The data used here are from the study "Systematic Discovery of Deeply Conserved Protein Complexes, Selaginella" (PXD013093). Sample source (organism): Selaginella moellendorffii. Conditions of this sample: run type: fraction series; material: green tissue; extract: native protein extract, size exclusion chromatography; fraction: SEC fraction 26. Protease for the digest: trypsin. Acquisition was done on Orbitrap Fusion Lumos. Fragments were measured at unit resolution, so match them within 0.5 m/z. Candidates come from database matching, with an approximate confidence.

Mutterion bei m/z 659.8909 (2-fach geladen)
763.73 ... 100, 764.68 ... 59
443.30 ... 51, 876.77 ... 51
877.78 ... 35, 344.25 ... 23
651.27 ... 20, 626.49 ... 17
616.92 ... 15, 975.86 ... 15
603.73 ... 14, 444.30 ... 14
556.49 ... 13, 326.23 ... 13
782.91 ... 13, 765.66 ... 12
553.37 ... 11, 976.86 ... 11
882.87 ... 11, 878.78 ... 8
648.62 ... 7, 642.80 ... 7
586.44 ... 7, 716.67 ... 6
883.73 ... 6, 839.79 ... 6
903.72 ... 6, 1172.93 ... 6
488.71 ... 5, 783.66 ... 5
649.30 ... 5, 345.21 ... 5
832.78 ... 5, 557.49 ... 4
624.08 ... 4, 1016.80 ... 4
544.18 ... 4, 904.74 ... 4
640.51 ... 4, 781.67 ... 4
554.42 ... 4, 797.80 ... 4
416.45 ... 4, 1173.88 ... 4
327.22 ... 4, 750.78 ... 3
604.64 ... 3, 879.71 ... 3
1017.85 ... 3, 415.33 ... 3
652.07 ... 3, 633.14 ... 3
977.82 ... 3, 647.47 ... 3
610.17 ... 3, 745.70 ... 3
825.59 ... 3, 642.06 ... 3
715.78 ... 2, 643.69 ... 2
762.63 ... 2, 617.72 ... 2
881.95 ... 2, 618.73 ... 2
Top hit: [+42.0106]-ATEVLPLHLGVK
Match confidence: 99%
PTMs: acetylation on the N-terminus
Formula: C61H103N15O17
Intensity explained: 69%
Backbone bonds with an ion: 8 of 11
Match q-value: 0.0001
Observed mass: 1317.767 Da
Residues whose order the peaks leave open: T2-E3, P6-L7, G10-V11
Marked peaks: 763.73 -> y7+; 764.68 -> y7+ M+1; 443.30 -> b4+; 876.77 -> y8+; 877.78 -> y8+ M+1; 344.25 -> b3+; 651.27 -> precursor-H2O++; 975.86 -> y9+; 603.73 -> y11++; 444.30 -> b4+ M+1; 556.49 -> b5+; 326.23 -> b3-H2O+; 553.37 -> y5+; 976.86 -> y9+ M+1; 903.72 -> b8+; 1172.93 -> b11+; 557.49 -> b5+ M+1; 1016.80 -> b9+; 904.74 -> b8+ M+1; 554.42 -> y5+ M+1; 416.45 -> y4+; 1173.88 -> b11+ M+1; 1017.85 -> b9+ M+1; 415.33 -> a4+